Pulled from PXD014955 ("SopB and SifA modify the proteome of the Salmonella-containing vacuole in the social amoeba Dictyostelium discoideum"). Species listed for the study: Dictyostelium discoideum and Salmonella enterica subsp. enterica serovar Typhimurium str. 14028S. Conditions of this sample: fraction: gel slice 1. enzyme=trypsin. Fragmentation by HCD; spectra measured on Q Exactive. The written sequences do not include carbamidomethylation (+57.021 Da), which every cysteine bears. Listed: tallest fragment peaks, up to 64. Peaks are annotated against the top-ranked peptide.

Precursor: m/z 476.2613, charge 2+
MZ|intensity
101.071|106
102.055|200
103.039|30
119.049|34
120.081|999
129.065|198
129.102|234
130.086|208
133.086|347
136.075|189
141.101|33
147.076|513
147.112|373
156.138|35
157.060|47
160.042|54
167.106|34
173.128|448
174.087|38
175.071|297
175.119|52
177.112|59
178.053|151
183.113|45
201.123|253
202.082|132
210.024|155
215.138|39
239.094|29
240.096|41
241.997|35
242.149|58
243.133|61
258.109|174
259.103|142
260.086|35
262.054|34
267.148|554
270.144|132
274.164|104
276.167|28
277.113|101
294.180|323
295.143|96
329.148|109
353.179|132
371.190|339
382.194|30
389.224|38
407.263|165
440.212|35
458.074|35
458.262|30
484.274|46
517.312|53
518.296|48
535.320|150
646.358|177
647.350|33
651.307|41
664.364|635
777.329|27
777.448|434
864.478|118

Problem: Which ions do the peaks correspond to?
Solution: 147.112 y1, 294.180 y2, 407.263 y3, 535.320 y4, 664.364 y5, 777.448 y6, 389.224 y6++, 864.478 y7, 175.071 b2, 129.102 y1-H2O, 130.086 y1-NH3, 276.167 y2-H2O, 517.312 y4-H2O, 518.296 y4-NH3, 646.358 y5-H2O, 157.060 b2-H2O, 270.144 b3-H2O, 147.076 a2, 173.128 internal-SI-CO, 183.113 internal-SI-H2O, 201.123 internal-SI, 215.138 internal-IE-CO, 240.096 internal-EQ-H2O, 242.149 internal-QL, 243.133 internal-IE, 258.109 internal-EQ, 353.179 internal-IEQ-H2O, 371.190 internal-IEQ, 484.274 internal-IEQL, 101.071 imm Q, 102.055 imm E, 120.081 imm F

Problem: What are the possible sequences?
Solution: SSIEQLFK
How sure: almost certain, 99%